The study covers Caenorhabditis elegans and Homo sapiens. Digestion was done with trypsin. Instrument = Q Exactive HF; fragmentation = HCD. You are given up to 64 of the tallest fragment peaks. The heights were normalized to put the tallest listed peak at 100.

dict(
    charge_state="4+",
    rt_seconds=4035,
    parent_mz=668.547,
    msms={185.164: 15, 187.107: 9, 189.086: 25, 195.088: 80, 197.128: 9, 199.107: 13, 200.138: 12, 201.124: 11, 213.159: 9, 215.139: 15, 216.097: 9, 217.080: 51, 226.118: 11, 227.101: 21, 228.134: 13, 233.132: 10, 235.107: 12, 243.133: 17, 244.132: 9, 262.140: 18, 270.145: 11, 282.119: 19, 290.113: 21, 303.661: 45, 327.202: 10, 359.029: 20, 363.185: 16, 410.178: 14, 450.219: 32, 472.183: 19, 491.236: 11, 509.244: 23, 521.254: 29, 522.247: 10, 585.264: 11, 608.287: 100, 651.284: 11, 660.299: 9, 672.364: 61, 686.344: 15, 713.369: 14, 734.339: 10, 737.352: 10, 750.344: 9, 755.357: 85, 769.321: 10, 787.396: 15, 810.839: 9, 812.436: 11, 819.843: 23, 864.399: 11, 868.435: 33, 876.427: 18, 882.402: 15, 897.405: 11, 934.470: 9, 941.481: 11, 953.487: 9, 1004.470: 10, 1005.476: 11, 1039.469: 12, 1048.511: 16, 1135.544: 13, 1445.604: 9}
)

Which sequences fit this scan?
GHSGAVMELHYNTDGSM(ox)LFSASTDK, 98%

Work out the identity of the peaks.
mz,ion
608.29,y6
755.36,y7
195.09,b2
217.08,int TD
868.44,y8
450.22,y4
521.25,y5
189.09,int ST
819.84,b16-H2O++
509.24,b6
282.12,b3
262.14,y2
243.13,int EL
363.19,y3
882.40,b9
215.14,int EL-CO
410.18,b5
228.13,int GAV
235.11,int FS
864.40,b9-H2O
491.24,b6-H2O
737.35,y7-H2O
769.32,b8
216.10,int NT
244.13,y2-H2O

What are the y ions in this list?
y2, y3, y4, y5, y6, y7 and y8.